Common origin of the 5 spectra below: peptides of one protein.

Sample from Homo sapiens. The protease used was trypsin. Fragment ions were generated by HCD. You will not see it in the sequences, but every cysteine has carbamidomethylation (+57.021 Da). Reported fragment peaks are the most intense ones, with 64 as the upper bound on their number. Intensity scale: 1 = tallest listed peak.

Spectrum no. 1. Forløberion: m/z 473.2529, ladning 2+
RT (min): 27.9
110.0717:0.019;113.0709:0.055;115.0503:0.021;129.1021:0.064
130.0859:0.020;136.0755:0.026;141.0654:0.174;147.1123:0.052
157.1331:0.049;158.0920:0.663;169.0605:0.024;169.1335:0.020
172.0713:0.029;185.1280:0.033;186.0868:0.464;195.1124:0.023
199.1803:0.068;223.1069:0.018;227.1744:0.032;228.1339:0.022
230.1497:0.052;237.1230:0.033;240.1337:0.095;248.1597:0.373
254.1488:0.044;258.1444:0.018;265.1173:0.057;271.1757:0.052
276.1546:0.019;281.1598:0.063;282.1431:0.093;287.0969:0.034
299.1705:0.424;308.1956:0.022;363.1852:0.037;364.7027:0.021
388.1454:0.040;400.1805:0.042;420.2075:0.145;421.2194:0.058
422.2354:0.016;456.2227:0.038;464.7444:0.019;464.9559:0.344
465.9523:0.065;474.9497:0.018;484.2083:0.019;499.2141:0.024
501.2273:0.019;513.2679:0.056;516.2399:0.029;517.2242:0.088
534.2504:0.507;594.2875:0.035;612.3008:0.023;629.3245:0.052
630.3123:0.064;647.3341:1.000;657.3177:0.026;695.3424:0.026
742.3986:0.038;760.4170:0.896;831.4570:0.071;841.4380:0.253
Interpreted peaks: 147.1123 [y1 +K]; 248.1597 [y2 +T]; 363.1852 [y3 +D]; 420.2075 [y4 +G]; 534.2504 [y5 +N]; 647.3341 [y6 +L]; 760.4170 [y7 +L]; 831.4570 [y8 +A]; 186.0868 [b2 +NA]; 299.1705 [b3 +L]; 129.1021 [y1-H2O]; 130.0859 [y1-NH3]; 230.1497 [y2-H2O]; 516.2399 [y5-H2O]; 517.2242 [y5-NH3]; 629.3245 [y6-H2O]; 630.3123 [y6-NH3]; 169.0605 [b2-NH3]; 281.1598 [b3-H2O]; 282.1431 [b3-NH3]; 158.0920 [a2]; 271.1757 [a3]; 157.1331 [internal-AL-CO]; 172.0713 [internal-NG]; 185.1280 [internal-AL]; 199.1803 [internal-LL-CO]; 227.1744 [internal-LL]; 228.1339 [internal-LN]; 287.0969 [internal-NGD]; 388.1454 [internal-NGDT]; 400.1805 [internal-LNGD]
Proposed sequence: NALLNGDTK
Confidence in the match: almost certain, 99%

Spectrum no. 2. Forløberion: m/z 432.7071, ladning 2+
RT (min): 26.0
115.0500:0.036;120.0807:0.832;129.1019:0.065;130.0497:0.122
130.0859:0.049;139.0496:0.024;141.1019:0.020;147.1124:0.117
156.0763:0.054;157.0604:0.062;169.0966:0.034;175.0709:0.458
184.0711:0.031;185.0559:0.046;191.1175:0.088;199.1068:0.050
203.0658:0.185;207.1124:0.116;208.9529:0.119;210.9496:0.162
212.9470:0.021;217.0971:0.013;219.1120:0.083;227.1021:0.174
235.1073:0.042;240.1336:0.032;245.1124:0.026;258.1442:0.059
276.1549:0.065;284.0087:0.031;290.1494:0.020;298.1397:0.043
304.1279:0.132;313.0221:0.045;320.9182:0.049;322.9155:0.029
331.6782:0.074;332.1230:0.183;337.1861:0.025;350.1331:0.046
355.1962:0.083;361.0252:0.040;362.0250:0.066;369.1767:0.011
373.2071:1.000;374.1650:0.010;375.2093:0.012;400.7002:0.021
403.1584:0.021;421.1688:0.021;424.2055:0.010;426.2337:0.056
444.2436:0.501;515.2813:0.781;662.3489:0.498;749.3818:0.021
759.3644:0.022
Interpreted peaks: 147.1124 [y1 +K]; 276.1549 [y2 +E]; 373.2071 [y3 +P]; 444.2436 [y4 +A]; 515.2813 [y5 +A]; 258.1442 [y5 2+]; 662.3489 [y6 +F]; 331.6782 [y6 2+]; 749.3818 [y7 +S]; 203.0658 [b2 +DS]; 350.1331 [b3 +F]; 421.1688 [b4 +A]; 129.1019 [y1-H2O]; 130.0859 [y1-NH3]; 355.1962 [y3-H2O]; 426.2337 [y4-H2O]; 185.0559 [b2-H2O]; 332.1230 [b3-H2O]; 403.1584 [b4-H2O]; 175.0709 [a2]; 141.1019 [internal-AP-CO]; 169.0966 [internal-AP]; 191.1175 [internal-FA-CO]; 199.1068 [internal-PE-CO]; 207.1124 [internal-SF-CO]; 217.0971 [internal-SF-H2O]; 219.1120 [internal-FA]; 227.1021 [internal-PE]; 235.1073 [internal-SF]; 240.1336 [internal-AAP]; 290.1494 [internal-FAA]; 298.1397 [internal-APE]; 369.1767 [internal-AAPE]; 120.0807 [imm. F]
Proposed sequence: DSFAAPEK
Confidence in the match: almost certain, 99%

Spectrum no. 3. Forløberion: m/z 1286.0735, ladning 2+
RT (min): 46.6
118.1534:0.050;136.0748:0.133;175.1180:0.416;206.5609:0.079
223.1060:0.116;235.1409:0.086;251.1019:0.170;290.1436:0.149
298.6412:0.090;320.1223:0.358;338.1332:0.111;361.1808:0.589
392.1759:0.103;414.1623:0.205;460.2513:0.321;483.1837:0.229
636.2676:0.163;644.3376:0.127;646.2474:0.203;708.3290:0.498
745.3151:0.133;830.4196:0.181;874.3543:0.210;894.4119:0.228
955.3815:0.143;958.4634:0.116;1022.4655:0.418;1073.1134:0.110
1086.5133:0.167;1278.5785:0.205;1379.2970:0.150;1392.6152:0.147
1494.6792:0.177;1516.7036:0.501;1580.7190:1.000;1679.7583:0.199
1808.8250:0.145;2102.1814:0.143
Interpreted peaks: 175.1180 [y1 +R]; 290.1436 [y2 +D]; 361.1808 [y3 +A]; 460.2513 [y4 +V]; 708.3290 [y6 +TM(+15.99)]; 894.4119 [y7 +W]; 1022.4655 [y8 +Q]; 1278.5785 [y10 +QQ]; 1392.6152 [y11 +N]; 1580.7190 [y13 +ST]; 1679.7583 [y14 +V]; 1808.8250 [y15 +E]; 251.1019 [b2 +SY]; 338.1332 [b3 +S]; 958.4634 [y8-CH4SO]; 1516.7036 [y13-CH4SO]; 320.1223 [b3-H2O]; 483.1837 [b4-H2O]; 646.2474 [b5-H2O]; 745.3151 [b6-H2O]; 874.3543 [b7-H2O]; 223.1060 [a2]; 414.1623 [internal-YSY]; 136.0748 [imm. Y]
Proposed sequence: SYSYYVEVSTNQQQWTM(+15.99)VADR
Confidence in the match: almost certain, 99%

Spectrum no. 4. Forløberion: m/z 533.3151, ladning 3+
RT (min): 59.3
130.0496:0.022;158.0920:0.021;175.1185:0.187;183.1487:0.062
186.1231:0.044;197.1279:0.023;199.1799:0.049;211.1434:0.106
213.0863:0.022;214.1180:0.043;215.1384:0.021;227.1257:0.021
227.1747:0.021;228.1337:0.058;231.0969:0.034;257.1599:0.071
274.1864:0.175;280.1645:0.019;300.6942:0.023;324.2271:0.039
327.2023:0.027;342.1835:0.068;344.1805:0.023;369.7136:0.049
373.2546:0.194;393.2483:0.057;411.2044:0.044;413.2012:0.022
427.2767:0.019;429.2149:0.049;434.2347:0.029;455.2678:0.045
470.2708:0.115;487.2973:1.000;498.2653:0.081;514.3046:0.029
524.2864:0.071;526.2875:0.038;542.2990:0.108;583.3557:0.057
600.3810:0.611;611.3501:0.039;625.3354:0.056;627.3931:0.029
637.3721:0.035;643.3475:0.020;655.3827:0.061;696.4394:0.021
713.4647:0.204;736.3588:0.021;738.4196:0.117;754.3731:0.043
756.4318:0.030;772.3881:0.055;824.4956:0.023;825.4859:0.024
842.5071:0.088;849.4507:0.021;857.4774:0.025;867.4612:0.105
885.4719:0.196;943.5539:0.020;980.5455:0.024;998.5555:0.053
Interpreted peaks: 175.1185 [y1 +R]; 274.1864 [y2 +V]; 373.2546 [y3 +V]; 487.2973 [y4 +N]; 600.3810 [y5 +L]; 300.6942 [y5 2+]; 713.4647 [y6 +L]; 842.5071 [y7 +E]; 943.5539 [y8 +T]; 211.1434 [b2 +LP]; 324.2271 [b3 +L]; 455.2678 [b4 +M]; 542.2990 [b5 +S]; 655.3827 [b6 +L]; 756.4318 [b7 +T]; 885.4719 [b8 +E]; 998.5555 [b9 +L]; 158.0920 [y1-NH3]; 257.1599 [y2-NH3]; 470.2708 [y4-NH3]; 583.3557 [y5-NH3]; 696.4394 [y6-NH3]; 824.4956 [y7-H2O]; 825.4859 [y7-NH3]; 524.2864 [b5-H2O]; 637.3721 [b6-H2O]; 738.4196 [b7-H2O]; 867.4612 [b8-H2O]; 980.5455 [b9-H2O]; 183.1487 [a2]; 514.3046 [a5]; 857.4774 [a8]; 186.1231 [internal-NV-CO]; 197.1279 [internal-LT-H2O]; 199.1799 [internal-LL-CO]; 213.0863 [internal-TE-H2O]; 214.1180 [internal-NV]; 215.1384 [internal-LT]; 227.1747 [internal-LL]; 228.1337 [internal-LN]; 231.0969 [internal-TE]; 327.2023 [internal-LNV]; 342.1835 [internal-PLM]; 344.1805 [internal-LTE]; 429.2149 [internal-PLMS]; 643.3475 [internal-PLMSLT]
Proposed sequence: LPLMSLTELLNVVR
Confidence in the match: almost certain, 99%

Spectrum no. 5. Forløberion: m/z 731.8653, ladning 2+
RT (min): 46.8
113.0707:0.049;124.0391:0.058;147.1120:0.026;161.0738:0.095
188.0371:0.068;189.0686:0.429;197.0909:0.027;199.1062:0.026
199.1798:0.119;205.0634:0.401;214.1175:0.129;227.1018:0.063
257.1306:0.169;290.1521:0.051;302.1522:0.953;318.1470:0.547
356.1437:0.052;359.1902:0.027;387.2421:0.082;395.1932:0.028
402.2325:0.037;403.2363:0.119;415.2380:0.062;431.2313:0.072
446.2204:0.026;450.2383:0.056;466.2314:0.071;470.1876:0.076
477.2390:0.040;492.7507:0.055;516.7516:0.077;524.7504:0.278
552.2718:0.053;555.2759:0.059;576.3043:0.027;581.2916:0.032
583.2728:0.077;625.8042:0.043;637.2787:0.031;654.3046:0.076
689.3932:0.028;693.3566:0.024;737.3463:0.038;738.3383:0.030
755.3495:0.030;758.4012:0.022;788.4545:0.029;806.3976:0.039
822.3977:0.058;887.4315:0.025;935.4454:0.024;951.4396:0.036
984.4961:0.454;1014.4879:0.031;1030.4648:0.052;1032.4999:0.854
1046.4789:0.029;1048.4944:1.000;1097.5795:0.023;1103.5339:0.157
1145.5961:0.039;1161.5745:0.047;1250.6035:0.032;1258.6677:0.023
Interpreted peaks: 147.1120 [y1 +K]; 395.1932 [y3 +TM(+15.99)]; 466.2314 [y4 +A]; 693.3566 [y6 +NI]; 822.3977 [y7 +E]; 951.4396 [y8 +E]; 1048.4944 [y9 +P]; 524.7504 [y9 2+]; 1161.5745 [y10 +I]; 581.2916 [y10 2+]; 189.0686 [b2 +GM]; 302.1522 [b3 +L]; 415.2380 [b4 +I]; 402.2325 [y4-CH4SO]; 758.4012 [y7-CH4SO]; 984.4961 [y9-CH4SO]; 492.7507 [y9-CH4SO 2+]; 1097.5795 [y10-CH4SO]; 161.0738 [a2]; 387.2421 [a4]; 356.1437 [internal-PEE]; 470.1876 [internal-PEEN]; 583.2728 [internal-PEENI]; 654.3046 [internal-PEENIA]
Proposed sequence: GMLIPEENIATM(+15.99)K
Confidence in the match: almost certain, 99%

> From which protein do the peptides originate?
BTB/POZ domain-containing protein 9 (BTBD9, Q96Q07).

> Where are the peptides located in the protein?
DSFAAPEK (193-200), LPLMSLTELLNVVR (227-240), GMLIPEENIATMK (269-281), NALLNGDTK (445-453), SYSYYVEVSTNQQQWTMVADR (495-515).

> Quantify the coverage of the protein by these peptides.
Residue count: 65 covered of 612 total (11%).